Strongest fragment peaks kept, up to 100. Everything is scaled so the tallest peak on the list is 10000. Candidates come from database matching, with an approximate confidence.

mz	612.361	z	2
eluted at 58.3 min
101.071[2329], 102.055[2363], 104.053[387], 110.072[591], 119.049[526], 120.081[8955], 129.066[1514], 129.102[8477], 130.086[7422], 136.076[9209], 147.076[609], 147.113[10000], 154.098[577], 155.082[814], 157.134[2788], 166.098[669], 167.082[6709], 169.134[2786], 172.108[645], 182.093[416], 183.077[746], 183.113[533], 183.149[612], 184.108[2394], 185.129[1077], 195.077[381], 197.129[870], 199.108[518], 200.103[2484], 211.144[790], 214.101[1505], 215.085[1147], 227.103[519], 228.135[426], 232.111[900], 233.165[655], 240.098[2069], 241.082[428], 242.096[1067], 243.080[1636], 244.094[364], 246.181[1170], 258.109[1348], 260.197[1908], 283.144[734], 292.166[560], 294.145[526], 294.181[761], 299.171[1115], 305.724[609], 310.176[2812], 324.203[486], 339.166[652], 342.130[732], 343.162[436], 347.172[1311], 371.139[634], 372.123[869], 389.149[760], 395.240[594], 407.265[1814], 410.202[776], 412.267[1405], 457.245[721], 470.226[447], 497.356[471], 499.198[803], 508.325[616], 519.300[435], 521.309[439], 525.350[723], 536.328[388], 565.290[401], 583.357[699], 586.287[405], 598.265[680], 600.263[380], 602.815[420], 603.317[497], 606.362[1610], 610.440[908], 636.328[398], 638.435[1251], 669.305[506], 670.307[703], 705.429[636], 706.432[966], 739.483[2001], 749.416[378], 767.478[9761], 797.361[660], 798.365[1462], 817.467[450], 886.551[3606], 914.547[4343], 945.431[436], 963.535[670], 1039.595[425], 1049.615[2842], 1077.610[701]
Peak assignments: 147.11: y1 | 310.18: y2 | 457.25: y3 | 586.29: y4 | 1039.60: y8 | 185.13: b2 | 412.27: b4 | 525.35: b5 | 638.44: b6 | 767.48: b7 | 914.55: b8 | 1077.61: b9 | 129.10: y1-18 | 130.09: y1-17 | 292.17: y2-18 | 395.24: b4-17 | 508.33: b5-17 | 157.13: a2 | 497.36: a5 | 610.44: a6 | 739.48: a7 | 886.55: a8 | 1049.62: a9 | 102.06: imm. E | 120.08: imm. F | 136.08: imm. Y
First choice: AIARLIEFYK (confidence 0.99)
Modified residues: none
Elemental formula: C59H94N14O14
Matched intensity: 55%
Cleavages seen: 7 of 9
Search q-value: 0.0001
From protein: NADH dehydrogenase [ubiquinone] flavoprotein 1, mitochondrial (Ndufv1, Q91YT0)
Location: 366-375
Organism: Mus musculus
Neutral mass: 1222.707 Da
Order taken from the database: A1-I2, A3-R4
Looks chimeric with: QMEQVAQFLK [z=2] - 260.20: y2 | 389.15: b3 | 407.27: y3 | 606.36: y5 | 705.43: y6

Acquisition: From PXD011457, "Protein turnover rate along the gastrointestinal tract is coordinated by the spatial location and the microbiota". The sample was prepared from Mus musculus. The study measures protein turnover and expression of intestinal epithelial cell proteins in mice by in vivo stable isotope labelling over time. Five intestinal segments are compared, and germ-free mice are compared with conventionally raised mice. Experimental condition: fraction: SAX fraction pH 3. Protease for the digest: trypsin. Fragmented by HCD.